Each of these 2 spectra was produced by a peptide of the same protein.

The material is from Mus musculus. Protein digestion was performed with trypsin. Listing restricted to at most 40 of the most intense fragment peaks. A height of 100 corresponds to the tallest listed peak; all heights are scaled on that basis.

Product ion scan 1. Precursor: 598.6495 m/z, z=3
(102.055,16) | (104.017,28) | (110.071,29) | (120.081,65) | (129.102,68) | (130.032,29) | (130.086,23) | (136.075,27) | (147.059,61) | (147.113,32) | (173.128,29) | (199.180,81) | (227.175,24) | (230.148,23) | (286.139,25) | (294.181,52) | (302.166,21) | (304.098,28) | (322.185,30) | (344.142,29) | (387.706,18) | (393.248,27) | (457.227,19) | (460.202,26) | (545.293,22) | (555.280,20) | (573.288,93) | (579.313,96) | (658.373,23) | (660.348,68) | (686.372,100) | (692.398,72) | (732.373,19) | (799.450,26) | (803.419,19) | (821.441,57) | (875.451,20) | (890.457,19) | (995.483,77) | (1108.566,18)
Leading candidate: TKDDIIIC[Propionamide]EIGEVFK
Certainty: highly likely
Fragment matches:
imm. E 102.06
imm. F 120.08
y(1)-H2O 129.10
y(1)-NH3 130.09
y(1) 147.11
int. II-CO 199.18
int. II 227.18
b(2) 230.15
int. GEV 286.14
y(2) 294.18
int. C[Propionamide]E 304.10
int. DDI 344.14
y(3) 393.25
int. DDII 457.23
b(4) 460.20
a(5) 545.29
b(5)-H2O 555.28
b(5) 573.29
y(5) 579.31
a(6) 658.37
b(6) 686.37
y(6) 692.40
b(7) 799.45
y(7)-H2O 803.42
y(7) 821.44
y(8) 995.48
y(9) 1108.57

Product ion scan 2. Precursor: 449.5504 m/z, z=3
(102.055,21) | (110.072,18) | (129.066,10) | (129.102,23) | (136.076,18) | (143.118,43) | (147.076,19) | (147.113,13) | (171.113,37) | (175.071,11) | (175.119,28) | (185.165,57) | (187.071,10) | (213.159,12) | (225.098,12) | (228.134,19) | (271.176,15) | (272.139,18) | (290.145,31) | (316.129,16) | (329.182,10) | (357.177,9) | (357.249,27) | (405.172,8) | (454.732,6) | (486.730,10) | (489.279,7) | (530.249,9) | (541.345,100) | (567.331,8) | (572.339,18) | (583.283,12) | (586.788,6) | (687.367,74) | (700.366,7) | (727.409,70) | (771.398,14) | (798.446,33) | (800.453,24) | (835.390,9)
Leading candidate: SSLSHAM[Oxidation]VIDS[Formyl]R
Certainty: highly likely
Fragment matches:
imm. H 110.07
a(2) 147.08
b(2) 175.07
y(1) 175.12
y(2) 290.15
b(4)-H2O 357.18
y(3) 405.17
y(8)-CH4SO++ 454.73
y(8)++ 486.73
y(9)++ 530.25
b(6) 583.28
y(10)++ 586.79
y(7)-CH4SO 771.40
y(7) 835.39

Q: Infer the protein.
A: Sorting and assembly machinery component 50 homolog (Samm50, Q8BGH2).

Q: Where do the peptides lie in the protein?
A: TKDDIIICEIGEVFK (58-72), SSLSHAMVIDSR (256-267).

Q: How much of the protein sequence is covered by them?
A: They cover 27 of 469 residues (6%).